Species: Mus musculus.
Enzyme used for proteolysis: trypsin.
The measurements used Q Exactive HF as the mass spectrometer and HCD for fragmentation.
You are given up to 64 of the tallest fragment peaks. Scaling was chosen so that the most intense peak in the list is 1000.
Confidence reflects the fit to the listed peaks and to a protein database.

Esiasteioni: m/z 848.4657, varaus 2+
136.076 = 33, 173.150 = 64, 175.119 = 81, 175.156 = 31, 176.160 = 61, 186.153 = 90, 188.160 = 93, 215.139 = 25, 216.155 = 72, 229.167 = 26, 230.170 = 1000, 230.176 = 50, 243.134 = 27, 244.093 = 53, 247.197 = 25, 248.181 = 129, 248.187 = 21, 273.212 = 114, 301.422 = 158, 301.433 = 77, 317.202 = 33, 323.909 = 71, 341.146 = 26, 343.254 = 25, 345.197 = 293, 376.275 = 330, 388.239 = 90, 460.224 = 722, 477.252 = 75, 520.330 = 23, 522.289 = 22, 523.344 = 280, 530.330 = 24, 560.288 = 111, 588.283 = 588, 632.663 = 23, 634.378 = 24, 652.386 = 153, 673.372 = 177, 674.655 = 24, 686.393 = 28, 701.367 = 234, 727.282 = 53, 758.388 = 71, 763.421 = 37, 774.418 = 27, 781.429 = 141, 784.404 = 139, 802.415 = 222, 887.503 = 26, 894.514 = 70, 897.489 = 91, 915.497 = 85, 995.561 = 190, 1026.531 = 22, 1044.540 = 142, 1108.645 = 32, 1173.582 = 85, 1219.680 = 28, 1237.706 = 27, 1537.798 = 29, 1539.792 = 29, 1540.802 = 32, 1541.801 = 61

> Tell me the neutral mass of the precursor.
By the relation M = (m/z − 1.00728) × 2, M is 1694.917 Da.

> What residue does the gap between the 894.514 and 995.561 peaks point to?
Gap: 101.047 | Match: threonine (T) | Residue mass: 101.048

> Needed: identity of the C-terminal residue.
Lysine, written K.

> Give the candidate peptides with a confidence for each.
1) [+229.1629]-DDQITLEEFK[+229.1629] (near certain, 99%)

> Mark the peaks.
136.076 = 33 ?, 173.150 = 64 ?, 175.119 = 81 ?, 175.156 = 31 ?, 176.160 = 61 ?, 186.153 = 90 ?, 188.160 = 93 ?, 215.139 = 25 int. IT, 216.155 = 72 ?, 229.167 = 26 ?, 230.170 = 1000 whole tag, 230.176 = 50 ?, 243.134 = 27 int. LE, 244.093 = 53 int. DQ, 247.197 = 25 ?, 248.181 = 129 ?, 248.187 = 21 ?, 273.212 = 114 ?, 301.422 = 158 ?, 301.433 = 77 ?, 317.202 = 33 a1, 323.909 = 71 ?, 341.146 = 26 ?, 343.254 = 25 ?, 345.197 = 293 b1, 376.275 = 330 y1, 388.239 = 90 ?, 460.224 = 722 b2, 477.252 = 75 ?, 520.330 = 23 ?, 522.289 = 22 ?, 523.344 = 280 y2, 530.330 = 24 ?, 560.288 = 111 a3, 588.283 = 588 b3, 632.663 = 23 ?, 634.378 = 24 y3-18, 652.386 = 153 y3, 673.372 = 177 a4, 674.655 = 24 ?, 686.393 = 28 ?, 701.367 = 234 b4, 727.282 = 53 ?, 758.388 = 71 ?, 763.421 = 37 y4-18, 774.418 = 27 a5, 781.429 = 141 y4, 784.404 = 139 b5-18, 802.415 = 222 b5, 887.503 = 26 a6, 894.514 = 70 y5, 897.489 = 91 b6-18, 915.497 = 85 b6, 995.561 = 190 y6, 1026.531 = 22 b7-18, 1044.540 = 142 b7, 1108.645 = 32 y7, 1173.582 = 85 b8, 1219.680 = 28 y8-17, 1237.706 = 27 ?, 1537.798 = 29 ?, 1539.792 = 29 ?, 1540.802 = 32 ?, 1541.801 = 61 ?

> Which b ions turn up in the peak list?
b1, b2, b3, b4, b5, b6, b7 and b8.